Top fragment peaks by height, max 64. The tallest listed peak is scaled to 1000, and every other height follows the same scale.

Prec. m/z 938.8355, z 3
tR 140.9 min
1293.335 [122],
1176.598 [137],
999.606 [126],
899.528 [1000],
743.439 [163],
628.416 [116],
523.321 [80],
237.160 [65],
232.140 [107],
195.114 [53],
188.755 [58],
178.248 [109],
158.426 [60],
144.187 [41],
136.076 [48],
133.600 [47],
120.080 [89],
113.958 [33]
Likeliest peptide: IGIGSIFTADEALDAVENVGVDLVAIGR, probability 60%
Peak annotations: y2 (232.140), y6 (628.416), y7 (743.439), y9 (899.528), b6-H2O (523.321), Imm-F (120.080)

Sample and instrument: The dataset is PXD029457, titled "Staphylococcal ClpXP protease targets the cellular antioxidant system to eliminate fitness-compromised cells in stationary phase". The sample under study is from Staphylococcus aureus. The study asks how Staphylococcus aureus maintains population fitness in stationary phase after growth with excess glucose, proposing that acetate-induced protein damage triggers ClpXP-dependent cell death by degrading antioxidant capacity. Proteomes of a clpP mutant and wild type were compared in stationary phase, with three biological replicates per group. The digest was prepared with trypsin. The data come from Orbitrap Fusion Lumos.